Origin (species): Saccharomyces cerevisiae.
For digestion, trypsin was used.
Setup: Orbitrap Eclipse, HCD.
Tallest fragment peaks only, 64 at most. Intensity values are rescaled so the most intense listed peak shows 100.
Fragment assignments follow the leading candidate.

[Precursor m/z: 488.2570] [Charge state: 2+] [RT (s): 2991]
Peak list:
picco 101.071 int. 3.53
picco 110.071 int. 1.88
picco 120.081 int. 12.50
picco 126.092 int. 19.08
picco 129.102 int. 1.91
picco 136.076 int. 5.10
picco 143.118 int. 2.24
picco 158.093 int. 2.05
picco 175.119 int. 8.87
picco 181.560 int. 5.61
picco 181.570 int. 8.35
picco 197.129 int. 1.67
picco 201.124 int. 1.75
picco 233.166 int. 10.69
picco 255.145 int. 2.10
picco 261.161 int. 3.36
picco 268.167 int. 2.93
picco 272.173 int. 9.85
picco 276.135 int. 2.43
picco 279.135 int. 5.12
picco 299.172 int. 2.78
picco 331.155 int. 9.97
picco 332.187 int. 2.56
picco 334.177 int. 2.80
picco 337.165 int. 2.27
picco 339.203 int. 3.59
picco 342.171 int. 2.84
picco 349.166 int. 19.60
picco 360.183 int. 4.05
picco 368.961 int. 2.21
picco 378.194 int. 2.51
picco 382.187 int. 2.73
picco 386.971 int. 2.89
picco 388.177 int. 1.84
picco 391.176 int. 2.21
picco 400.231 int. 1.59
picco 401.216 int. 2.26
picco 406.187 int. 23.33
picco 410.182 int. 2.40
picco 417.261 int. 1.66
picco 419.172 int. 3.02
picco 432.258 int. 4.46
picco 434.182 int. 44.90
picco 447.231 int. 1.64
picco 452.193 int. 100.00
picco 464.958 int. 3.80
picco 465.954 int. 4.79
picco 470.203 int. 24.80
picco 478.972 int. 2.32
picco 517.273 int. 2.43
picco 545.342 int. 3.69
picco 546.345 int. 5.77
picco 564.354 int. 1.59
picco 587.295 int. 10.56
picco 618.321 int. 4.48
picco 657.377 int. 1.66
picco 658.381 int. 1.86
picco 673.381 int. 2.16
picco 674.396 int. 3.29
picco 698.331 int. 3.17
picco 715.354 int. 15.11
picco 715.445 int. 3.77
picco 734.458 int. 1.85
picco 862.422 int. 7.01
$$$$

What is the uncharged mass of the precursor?
974.499 Da = 2 × (m/z − 1.00728).

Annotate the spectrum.
175.12 [y(1)+], 272.17 [y(2)+], 401.22 [y(3)+], 587.30 [y(4)+], 715.35 [y(5)+], 862.42 [y(6)+], 261.16 [b(2)+], 158.09 [y(1)-NH3+], 255.15 [y(2)-NH3+], 698.33 [y(5)-NH3+], 233.17 [a(2)+], 101.07 [immonium Q], 120.08 [immonium F]

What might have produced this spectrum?
IFQWEPR
Chance of being right: 99%